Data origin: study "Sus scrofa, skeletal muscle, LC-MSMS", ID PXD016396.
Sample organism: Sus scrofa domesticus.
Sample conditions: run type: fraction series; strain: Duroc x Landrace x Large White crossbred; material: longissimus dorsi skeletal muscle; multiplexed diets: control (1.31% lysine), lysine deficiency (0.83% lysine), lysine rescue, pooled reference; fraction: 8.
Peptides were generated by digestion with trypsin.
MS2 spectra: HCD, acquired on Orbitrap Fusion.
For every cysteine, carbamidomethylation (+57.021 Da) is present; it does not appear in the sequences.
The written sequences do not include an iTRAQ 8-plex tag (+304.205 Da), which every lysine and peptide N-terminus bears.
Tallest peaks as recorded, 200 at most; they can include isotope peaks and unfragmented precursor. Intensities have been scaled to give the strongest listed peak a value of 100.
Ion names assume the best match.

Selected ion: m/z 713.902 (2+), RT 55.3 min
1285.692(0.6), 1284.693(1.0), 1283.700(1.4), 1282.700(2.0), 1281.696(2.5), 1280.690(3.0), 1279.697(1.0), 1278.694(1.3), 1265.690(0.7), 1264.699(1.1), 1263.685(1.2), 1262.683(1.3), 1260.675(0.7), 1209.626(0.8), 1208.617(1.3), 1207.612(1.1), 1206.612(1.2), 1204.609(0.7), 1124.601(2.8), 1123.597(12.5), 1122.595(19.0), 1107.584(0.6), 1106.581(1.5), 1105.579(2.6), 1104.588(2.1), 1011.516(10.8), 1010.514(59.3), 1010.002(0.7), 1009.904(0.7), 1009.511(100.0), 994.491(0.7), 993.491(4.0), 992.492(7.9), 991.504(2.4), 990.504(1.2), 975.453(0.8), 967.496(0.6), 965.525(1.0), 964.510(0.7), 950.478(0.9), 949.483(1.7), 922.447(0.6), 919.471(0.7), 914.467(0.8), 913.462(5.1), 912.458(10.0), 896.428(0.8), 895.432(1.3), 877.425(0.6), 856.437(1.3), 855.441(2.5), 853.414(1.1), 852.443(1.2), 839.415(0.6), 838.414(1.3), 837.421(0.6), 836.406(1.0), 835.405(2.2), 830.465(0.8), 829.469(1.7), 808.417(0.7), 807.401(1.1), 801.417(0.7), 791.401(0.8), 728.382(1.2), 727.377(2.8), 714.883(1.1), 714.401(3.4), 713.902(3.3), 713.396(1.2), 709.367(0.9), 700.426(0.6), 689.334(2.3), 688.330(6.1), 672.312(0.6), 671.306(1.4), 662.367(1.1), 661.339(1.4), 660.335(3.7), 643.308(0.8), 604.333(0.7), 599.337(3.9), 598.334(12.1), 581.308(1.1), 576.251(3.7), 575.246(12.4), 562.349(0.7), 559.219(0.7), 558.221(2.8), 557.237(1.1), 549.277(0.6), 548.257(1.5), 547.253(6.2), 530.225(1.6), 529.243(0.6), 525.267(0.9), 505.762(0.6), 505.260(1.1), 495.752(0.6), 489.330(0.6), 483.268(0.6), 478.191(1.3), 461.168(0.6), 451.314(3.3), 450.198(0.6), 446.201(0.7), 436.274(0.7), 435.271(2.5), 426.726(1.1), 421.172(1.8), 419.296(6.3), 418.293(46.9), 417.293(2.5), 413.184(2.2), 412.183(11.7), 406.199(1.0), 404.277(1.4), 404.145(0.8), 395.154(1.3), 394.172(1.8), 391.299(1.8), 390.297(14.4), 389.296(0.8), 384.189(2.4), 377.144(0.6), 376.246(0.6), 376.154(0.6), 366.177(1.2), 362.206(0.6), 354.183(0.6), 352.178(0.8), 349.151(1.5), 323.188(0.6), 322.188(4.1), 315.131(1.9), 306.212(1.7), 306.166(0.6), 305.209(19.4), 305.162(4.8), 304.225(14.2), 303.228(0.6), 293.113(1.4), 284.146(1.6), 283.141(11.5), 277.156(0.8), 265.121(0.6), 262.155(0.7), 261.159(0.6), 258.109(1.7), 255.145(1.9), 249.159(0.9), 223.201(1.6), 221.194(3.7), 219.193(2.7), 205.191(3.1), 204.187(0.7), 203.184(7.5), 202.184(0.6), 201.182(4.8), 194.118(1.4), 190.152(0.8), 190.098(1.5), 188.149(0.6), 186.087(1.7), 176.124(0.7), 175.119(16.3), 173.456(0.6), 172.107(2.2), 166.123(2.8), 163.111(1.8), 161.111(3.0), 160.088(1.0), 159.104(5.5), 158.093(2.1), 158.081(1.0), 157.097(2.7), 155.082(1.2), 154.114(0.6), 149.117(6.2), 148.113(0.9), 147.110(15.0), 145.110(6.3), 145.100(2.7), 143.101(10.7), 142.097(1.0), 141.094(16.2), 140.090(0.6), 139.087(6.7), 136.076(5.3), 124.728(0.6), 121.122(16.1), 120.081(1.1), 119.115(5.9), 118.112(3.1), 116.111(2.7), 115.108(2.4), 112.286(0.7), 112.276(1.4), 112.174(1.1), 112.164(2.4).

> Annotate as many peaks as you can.
175.119	y1+
322.188	y2+
435.271	y3+
598.334	y4+
727.377	y5+
855.441	y6+
912.458	y7+
1009.511	y8+
505.260	y8++
418.293	b1+
700.426	b4+
829.469	b5+
158.093	y1-NH3+
305.162	y2-NH3+
581.308	y4-NH3+
709.367	y5-H2O+
837.421	y6-H2O+
838.414	y6-NH3+
895.432	y7-NH3+
991.504	y8-H2O+
992.492	y8-NH3+
390.297	a1+
713.902	precursor++
155.082	internal-PG
186.087	internal-GQ
249.159	internal-YI-CO
258.109	internal-QE
261.159	internal-IF
265.121	internal-EY-CO
277.156	internal-YI
283.141	internal-PGQ
293.113	internal-EY
315.131	internal-GQE
406.199	internal-EYI
412.183	internal-PGQE
421.172	internal-QEY
478.191	internal-GQEY
575.246	internal-PGQEY
688.330	internal-PGQEYI
136.076	imm(Y)
115.108	tag reporter
116.111	tag reporter
118.112	tag reporter
119.115	tag reporter
121.122	tag reporter
176.124	y1+ M+1
284.146	internal-PGQ M+1
306.166	y2-NH3+ M+1
391.299	a1+ M+1
413.184	internal-PGQE M+1
419.296	b1+ M+1
436.274	y3+ M+1
505.762	y8++ M+1
576.251	internal-PGQEY M+1
599.337	y4+ M+1
689.334	internal-PGQEYI M+1
714.401	precursor++ M+1
728.382	y5+ M+1
830.465	b5+ M+1
839.415	y6-NH3+ M+1
856.437	y6+ M+1
896.428	y7-NH3+ M+1
913.462	y7+ M+1
914.467	y7+ M+2
993.491	y8-NH3+ M+1
994.491	y8-NH3+ M+2
1010.514	y8+ M+1
1011.516	y8+ M+2

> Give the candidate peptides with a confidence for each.
IPGQEYIFR
Match probability: 99%
Close rivals: none found

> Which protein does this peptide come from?
Titin (A0A480SN35), residues 13832 to 13840; it is shared, with other genes numbering 19.

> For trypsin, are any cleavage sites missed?
Count: 0.